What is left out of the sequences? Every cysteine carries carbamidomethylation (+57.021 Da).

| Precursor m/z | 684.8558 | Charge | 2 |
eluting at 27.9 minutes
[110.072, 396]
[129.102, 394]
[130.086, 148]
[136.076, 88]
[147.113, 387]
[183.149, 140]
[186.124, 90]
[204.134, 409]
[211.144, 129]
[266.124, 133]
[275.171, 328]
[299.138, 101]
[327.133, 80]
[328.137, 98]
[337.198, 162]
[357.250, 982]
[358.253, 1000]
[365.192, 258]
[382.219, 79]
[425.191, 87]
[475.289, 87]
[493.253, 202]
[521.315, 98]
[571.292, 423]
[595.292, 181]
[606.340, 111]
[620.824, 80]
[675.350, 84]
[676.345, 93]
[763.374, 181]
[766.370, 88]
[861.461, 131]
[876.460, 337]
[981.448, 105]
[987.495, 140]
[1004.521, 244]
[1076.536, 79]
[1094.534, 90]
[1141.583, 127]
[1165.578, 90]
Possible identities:
1. GAVHQLCQSLAGK 0.99
Modified residues: only the fixed ones | Formula: C57H97N19O18S | Error: -0.7 ppm | Source protein: Dihydropteridine reductase (Qdpr, Q8BVI4) | Protein's organism: Mus musculus | Observed mass: 1367.697 Da | Order not fixed by the main ion series: G1-A2
Annotation:
immonium H	110.07
y1-H2O	129.10
y1-NH3	130.09
y1	147.11
y2-H2O	186.12
y2	204.13
int. HQ	266.12
y3	275.17
a4	337.20
b4	365.19
y5	475.29
b5	493.25
y10++	571.29
b6	606.34
y11++	620.82
precursor-NH3++	676.35
y7	763.37
b7	766.37
y8	876.46
b9	981.45
y9-NH3	987.50
y9	1004.52
b10-H2O	1076.54
b10	1094.53
y10	1141.58
b11	1165.58

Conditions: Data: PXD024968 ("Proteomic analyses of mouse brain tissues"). Species sampled: Mus musculus. For digestion, trypsin was used. Mass spectrometer: Q Exactive HF. Fragmentation method: HCD.